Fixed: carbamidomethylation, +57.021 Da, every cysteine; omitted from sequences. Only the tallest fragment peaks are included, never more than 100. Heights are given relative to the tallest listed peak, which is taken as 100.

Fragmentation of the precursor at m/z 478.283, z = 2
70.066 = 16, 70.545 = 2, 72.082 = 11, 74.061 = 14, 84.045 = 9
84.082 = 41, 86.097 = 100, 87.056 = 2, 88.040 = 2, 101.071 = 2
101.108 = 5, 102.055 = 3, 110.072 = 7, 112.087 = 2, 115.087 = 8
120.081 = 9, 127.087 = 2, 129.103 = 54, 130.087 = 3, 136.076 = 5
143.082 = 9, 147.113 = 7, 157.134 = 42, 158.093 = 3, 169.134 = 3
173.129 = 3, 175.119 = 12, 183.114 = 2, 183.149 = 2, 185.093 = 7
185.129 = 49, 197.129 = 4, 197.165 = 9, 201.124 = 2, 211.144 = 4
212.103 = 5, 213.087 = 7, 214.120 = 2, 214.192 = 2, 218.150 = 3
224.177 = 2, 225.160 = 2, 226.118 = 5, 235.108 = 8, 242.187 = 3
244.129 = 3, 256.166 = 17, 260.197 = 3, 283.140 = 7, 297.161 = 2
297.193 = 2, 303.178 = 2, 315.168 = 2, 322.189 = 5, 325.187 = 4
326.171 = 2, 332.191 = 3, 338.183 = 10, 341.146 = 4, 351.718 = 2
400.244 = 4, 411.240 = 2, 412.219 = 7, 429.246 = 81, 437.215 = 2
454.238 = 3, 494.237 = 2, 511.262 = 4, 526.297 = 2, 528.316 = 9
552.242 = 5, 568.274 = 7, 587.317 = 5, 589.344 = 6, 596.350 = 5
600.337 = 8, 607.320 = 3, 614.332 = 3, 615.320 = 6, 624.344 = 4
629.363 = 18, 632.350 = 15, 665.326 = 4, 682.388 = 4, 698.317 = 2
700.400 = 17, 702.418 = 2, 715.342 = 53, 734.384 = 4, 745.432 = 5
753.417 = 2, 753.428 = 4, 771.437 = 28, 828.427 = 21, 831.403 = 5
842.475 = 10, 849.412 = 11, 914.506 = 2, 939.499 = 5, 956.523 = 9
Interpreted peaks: y1 +K 147.113, y2 +A 218.150, y3 +N 332.191, y4 +P 429.246, y5 +V 528.316, y6 +T 629.363, y7 +A 700.400, y8 +A 771.437, y9 +A 842.475, b2 +LA 185.129, b3 +A 256.166, y1-H2O 129.103, y1-NH3 130.087, y2-NH3 201.124, y3-NH3 315.168, y4-NH3 412.219, y7-H2O 682.388, y8-H2O 753.428, a2 157.134, internal AA-CO 115.087, internal AA 143.082, internal VP-CO 169.134, internal VP 197.129, internal PN 212.103, internal AAA 214.120, internal AAT-H2O 226.118, internal AAT 244.129, internal PNA 283.140, immonium P 70.066, immonium V 72.082, immonium T 74.061, immonium K-NH3 84.082, immonium L/I 86.097, immonium N 87.056, immonium K 101.108
What it could be:
* LAAATVPNAK 99%
Modifications: none | Calculated monoisotopic mass: 954.5498 Da | Share of listed intensity explained: 63% | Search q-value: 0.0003 | Measured neutral mass: 954.551 Da | Stretches of unproven order: none

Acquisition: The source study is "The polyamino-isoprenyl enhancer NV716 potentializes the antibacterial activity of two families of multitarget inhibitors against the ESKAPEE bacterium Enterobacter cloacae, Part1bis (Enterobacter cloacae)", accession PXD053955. The sample comes from Enterobacter cloacae. Conditions of this sample: strain: ATCC 23355; material: cell lysate; extract: streptavidin enrichment of click-labelled proteins. Proteins were subjected to digestion with trypsin. Acquired on Q Exactive Plus. Peaks come from MaxQuant's processed lists, in which most multiply charged fragments are given as 1+.